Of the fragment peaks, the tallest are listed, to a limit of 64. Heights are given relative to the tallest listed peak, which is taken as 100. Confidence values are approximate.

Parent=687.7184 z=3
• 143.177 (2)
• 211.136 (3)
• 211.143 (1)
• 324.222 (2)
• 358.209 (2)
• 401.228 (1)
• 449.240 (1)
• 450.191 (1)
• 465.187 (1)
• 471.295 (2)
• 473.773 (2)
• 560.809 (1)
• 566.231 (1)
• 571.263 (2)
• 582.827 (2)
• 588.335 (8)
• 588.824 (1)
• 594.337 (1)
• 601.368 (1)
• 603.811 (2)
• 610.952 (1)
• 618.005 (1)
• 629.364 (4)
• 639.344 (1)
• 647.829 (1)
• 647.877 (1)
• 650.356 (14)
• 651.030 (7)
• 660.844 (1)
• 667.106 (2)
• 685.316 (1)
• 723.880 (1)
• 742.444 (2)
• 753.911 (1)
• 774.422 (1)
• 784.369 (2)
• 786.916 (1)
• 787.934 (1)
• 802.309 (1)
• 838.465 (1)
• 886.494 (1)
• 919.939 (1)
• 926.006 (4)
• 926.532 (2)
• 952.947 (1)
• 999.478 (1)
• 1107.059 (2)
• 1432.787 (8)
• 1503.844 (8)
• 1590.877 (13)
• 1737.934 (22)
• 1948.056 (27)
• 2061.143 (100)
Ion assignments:
742.444: y7
588.335: y11²⁺
1590.877: y16
1737.934: y17 +F
926.006: y18²⁺ +I
1948.056: y19 +P
211.143: b2 +LP
324.222: b3 +I
471.295: b4 +F
629.364: b6 +SA
886.494: b9 +SGL
560.809: b11²⁺ +PH
1432.787: b14 +AQL
1503.844: b15 +A
787.934: b16²⁺ +A
601.368: a6
2061.143: precursor
358.209: int. PIF
Proposed peptide: LPIFSASGLPHAQLAAQIAR
Confidence in the match: confident
Calculated mass: 2060.1531 Da
Precursor error: -9.6 ppm
Measured neutral mass: 2060.133 Da
Order not fixed by the main ion series: S5-A6, S7-L9, P10-H11, A12-Q13, Q17-R20

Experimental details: Digestion was done with trypsin.